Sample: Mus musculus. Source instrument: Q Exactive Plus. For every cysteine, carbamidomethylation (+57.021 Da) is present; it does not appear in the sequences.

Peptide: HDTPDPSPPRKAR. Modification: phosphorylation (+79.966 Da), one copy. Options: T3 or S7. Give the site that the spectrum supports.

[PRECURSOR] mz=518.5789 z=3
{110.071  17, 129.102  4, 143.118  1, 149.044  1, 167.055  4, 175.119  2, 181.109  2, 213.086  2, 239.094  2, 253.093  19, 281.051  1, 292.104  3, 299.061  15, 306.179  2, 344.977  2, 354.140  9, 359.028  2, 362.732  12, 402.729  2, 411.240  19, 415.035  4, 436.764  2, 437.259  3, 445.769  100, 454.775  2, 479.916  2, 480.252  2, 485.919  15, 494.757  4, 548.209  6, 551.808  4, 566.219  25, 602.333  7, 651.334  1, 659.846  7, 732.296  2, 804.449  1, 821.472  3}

The residue carrying it is S7: HDTPDPS(ph)PPRKAR. Ion(s) b3 at 354.140, y8(2+) at 494.757 and b5 at 566.219: match for S7, no match for T3.

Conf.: confident, 99%
Peaks accounted for:
175.119 y1
362.732 y6(2+)
494.757 y8(2+)
253.093 b2
354.140 b3
566.219 b5
445.769 y8-H3PO4(2+)
551.808 y10-H3PO4(2+)
602.333 y11-H3PO4(2+)
659.846 y12-H3PO4(2+)
548.209 b5-H2O
732.296 b7-H3PO4
485.919 prec-H3PO4(3+)
213.086 int(PD)
110.071 immonium H